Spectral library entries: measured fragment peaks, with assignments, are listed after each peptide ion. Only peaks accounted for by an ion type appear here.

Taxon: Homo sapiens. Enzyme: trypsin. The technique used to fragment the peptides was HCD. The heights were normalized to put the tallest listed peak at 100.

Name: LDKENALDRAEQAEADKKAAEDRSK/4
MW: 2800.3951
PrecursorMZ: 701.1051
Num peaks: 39
101.071 9 Q immonium
129.102 100 y1-H2O+
201.123 8 a2+
229.118 14 b2+
244.129 14 internal DK
357.214 7 b3+
390.246 7 y3+
452.744 22 y8++
486.256 18 b4+
505.274 9 y4+
516.794 64 y9++
609.823 9 y11++
634.317 7 y5+
644.078 27 y23++++
644.329 61 y23++++ isotope
644.576 48 y23++++ 2nd isotope
671.333 7 b6+
672.836 15 y24++++
673.081 23 y24++++ isotope
673.335 26 y18+++
676.010 12 b18+++
676.346 17 b18+++ isotope
692.346 12 b12++
696.599 30 p-H2O++++
696.853 56 p-NH3++++
697.102 51 p-NH3++++ isotope
705.350 26 y6+
734.706 15 y20+++
767.388 8 b7-NH3+
772.731 20 y21+++
776.390 58 y7+
792.388 7 b14++
815.739 50 y22+++
858.434 14 y23+++
858.768 26 y23+++ isotope
885.422 28 b16++
896.779 15 y24+++
899.452 8 b8+
904.486 19 y8+
Probability correct: 0.99